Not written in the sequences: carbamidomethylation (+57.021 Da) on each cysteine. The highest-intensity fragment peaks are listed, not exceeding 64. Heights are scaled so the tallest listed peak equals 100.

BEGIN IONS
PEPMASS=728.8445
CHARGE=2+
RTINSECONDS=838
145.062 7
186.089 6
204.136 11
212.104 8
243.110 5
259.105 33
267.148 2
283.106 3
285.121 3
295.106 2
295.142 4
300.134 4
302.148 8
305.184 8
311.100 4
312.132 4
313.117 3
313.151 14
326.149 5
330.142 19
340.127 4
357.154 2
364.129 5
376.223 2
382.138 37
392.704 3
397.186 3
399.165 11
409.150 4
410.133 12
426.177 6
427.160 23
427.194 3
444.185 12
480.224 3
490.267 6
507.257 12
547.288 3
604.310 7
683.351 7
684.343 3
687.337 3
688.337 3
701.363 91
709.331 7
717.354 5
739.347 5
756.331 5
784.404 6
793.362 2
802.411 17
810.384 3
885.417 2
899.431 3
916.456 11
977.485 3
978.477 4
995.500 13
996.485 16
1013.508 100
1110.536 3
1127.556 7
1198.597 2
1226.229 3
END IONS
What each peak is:
145.06 → b2
186.09 → int(NA)
204.14 → y2
212.10 → int(NP)
243.11 → int(GNA)
259.11 → b3
295.14 → int(PNT-18)
300.13 → int(NAN)
302.15 → a4
305.18 → y3
312.13 → b4-18
313.12 → b4-17
313.15 → int(PNT)
326.15 → int(NPN)
330.14 → b4
357.15 → int(GNAN)
376.22 → y4
392.70 → y9-18^2
397.19 → int(NANP)
426.18 → b5-18
427.16 → b5-17
427.19 → int(NPNT)
444.19 → b5
490.27 → y5
507.26 → y11^2
547.29 → y6
604.31 → y7
683.35 → y8-18
684.34 → y8-17
701.36 → y8
756.33 → b8
784.40 → y9-18
802.41 → y9
899.43 → y10-17
916.46 → y10
995.50 → y11-18
996.49 → y11-17
1013.51 → y11
1110.54 → y12-17
1127.56 → y12
1198.60 → y13
Sequence: SGNANPNTPGGNATGK [99%]
Chemical formula: C57H93N21O24 | Precursor mass error: +2.9 ppm | Intensity explained: 79% | Backbone bonds with an ion: 13 of 15 | Protein: Chromatin-remodeling complex ATPase chain Iswi isoform X1 (LOC113508326, A0A7E5X3T9) | Position in protein: 987-1002 | Precursor neutral mass: 1455.674 Da | Order not fixed by the main ion series: S1-G2, G15-K16

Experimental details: Species of origin: Trichoplusia ni. Digested with trypsin. The spectra come from Orbitrap Exploris 480, and fragmentation was by HCD.